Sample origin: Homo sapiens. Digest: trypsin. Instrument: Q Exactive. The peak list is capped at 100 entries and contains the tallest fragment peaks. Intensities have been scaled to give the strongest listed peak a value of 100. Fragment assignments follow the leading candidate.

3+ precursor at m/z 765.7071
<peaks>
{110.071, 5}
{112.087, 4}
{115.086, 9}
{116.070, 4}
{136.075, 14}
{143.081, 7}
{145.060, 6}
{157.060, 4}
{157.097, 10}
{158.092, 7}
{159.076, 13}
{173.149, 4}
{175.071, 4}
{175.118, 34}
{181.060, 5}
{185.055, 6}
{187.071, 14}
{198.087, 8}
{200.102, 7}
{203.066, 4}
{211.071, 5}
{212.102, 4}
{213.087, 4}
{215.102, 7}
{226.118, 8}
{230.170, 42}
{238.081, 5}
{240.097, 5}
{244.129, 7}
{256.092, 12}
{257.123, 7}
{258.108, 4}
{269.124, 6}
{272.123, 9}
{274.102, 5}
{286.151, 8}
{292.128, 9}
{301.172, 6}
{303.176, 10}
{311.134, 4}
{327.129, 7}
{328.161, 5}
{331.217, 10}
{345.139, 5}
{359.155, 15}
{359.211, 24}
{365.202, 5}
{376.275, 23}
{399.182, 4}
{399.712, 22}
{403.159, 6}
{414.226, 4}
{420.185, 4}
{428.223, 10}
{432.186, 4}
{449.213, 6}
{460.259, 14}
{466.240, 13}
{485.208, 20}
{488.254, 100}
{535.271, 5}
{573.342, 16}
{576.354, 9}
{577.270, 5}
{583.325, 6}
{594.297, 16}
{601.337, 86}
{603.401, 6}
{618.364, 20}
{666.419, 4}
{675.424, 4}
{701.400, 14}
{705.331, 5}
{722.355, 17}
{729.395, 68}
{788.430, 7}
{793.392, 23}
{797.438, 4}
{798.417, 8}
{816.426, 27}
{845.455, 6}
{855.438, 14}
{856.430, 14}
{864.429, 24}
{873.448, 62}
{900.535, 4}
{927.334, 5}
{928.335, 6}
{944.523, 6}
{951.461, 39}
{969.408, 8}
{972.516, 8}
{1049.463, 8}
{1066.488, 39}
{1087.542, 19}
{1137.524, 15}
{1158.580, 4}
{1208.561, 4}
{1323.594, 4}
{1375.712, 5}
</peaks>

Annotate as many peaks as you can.
175.118 -> y1 +R; 303.176 -> y2 +Q; 466.240 -> y3 +Y; 594.297 -> y4 +Q; 722.355 -> y5 +Q; 793.392 -> y6 +A; 864.429 -> y7 +A; 951.461 -> y8 +S; 1066.488 -> y9 +N[Deamidated]; 1137.524 -> y10 +A; 1208.561 -> y11 +A; 1323.594 -> y12 +D; 359.211 -> b1 +[TMT6plex]-E; 488.254 -> b2 +E; 601.337 -> b3 +L; 729.395 -> b4 +Q; 816.426 -> b5 +S; 873.448 -> b6 +G; 972.516 -> b7 +V; 1087.542 -> b8 +D; 1158.580 -> b9 +A; 158.092 -> y1-NH3; 286.151 -> y2-NH3; 449.213 -> y3-NH3; 577.270 -> y4-NH3; 705.331 -> y5-NH3; 1049.463 -> y9-NH3; 583.325 -> b3-H2O; 798.417 -> b5-H2O; 855.438 -> b6-H2O; 856.430 -> b6-NH3; 331.217 -> a1; 460.259 -> a2; 573.342 -> a3; 701.400 -> a4; 788.430 -> a5; 845.455 -> a6; 944.523 -> a7; 115.086 -> int(AA-CO); 143.081 -> int(AA); 145.060 -> int(SG); 157.097 -> int(GV); 159.076 -> int(SA); 175.071 -> int(N[Deamidated]S-CO); 185.055 -> int(N[Deamidated]S-H2O); 187.071 -> int(DA); 200.102 -> int(AQ); 203.066 -> int(N[Deamidated]S); 215.102 -> int(VD); 226.118 -> int(SGV-H2O); 244.129 -> int(SGV); 256.092 -> int(AN[Deamidated]S-H2O); 257.123 -> int(QQ); 258.108 -> int(DAA); 272.123 -> int(GVD); 274.102 -> int(AN[Deamidated]S); 292.128 -> int(QY); 328.161 -> int(AQQ); 345.139 -> int(AAN[Deamidated]S); 359.155 -> int(SGVD); 420.185 -> int(QQY); 112.087 -> imm(R-NH3); 136.075 -> imm(Y); 230.170 -> intact tag

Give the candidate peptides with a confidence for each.
[TMT6plex]-EELQSGVDAAN[Deamidated]SAAQQYQR (very strong, 99%)